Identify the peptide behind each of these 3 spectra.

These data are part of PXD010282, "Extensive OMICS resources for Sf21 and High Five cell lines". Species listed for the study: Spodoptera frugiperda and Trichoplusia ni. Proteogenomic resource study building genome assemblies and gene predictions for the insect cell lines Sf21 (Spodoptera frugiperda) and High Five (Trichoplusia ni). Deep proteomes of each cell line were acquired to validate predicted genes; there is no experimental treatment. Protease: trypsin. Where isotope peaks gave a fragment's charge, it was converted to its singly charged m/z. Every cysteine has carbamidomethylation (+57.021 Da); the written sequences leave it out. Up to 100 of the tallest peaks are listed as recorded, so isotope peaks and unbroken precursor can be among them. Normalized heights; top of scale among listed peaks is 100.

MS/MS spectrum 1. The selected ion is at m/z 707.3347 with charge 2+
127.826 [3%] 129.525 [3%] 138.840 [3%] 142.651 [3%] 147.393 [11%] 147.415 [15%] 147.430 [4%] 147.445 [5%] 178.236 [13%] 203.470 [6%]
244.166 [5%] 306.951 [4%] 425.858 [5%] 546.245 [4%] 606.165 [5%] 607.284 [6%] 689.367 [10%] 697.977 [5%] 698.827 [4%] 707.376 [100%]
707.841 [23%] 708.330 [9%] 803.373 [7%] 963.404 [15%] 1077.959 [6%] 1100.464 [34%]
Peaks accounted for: 244.166 -> y2 | 803.373 -> y7 | 963.404 -> y8 | 1100.464 -> y9 | 698.827 -> precursor-17(2+)
Best match: VTLHCGEVCNPK
Conf.: 0.90
Alternative assignments: -

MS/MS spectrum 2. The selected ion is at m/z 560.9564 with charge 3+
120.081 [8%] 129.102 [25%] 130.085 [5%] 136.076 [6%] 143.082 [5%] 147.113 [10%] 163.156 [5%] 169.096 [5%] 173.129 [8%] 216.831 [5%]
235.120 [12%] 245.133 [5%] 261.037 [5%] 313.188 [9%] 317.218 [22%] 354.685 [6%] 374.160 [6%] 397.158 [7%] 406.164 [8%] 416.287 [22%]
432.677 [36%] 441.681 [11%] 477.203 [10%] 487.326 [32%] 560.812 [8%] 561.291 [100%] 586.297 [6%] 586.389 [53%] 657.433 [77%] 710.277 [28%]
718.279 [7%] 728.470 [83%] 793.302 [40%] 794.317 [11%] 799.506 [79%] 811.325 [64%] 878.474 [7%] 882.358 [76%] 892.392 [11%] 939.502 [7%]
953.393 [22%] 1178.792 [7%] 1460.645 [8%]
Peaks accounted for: 147.113 -> y1 | 317.218 -> y3 | 416.287 -> y4 | 487.326 -> y5 | 586.389 -> y6 | 657.433 -> y7 | 728.470 -> y8 | 799.506 -> y9 | 235.120 -> b2 | 710.277 -> b7 | 811.325 -> b8 | 406.164 -> b8(2+) | 882.358 -> b9 | 441.681 -> b9(2+) | 953.393 -> b10 | 477.203 -> b10(2+) | 129.102 -> y1-18 | 130.085 -> y1-17 | 793.302 -> b8-18 | 397.158 -> b8-18(2+) | 432.677 -> b9-18(2+) | 143.082 -> int AA | 313.188 -> int AAAV
Best match: HPGTSDDTAAAAVAVGLK
Conf.: 0.99
Alternative assignments: -

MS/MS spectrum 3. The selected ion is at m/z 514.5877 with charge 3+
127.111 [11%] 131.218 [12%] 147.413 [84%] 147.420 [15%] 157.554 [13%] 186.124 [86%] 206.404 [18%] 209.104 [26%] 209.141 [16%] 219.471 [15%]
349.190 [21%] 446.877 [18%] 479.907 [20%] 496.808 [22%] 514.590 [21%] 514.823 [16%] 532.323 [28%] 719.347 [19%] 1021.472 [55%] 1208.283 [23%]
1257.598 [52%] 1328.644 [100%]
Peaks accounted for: 532.323 -> y4 | 1021.472 -> y8 | 1257.598 -> y10 | 1328.644 -> y11 | 186.124 -> a2 | 514.590 -> precursor(3+) | 209.104 -> int AH
Best match: NVAHVMNDETQRK
Conf.: 0.90
Alternative assignments: -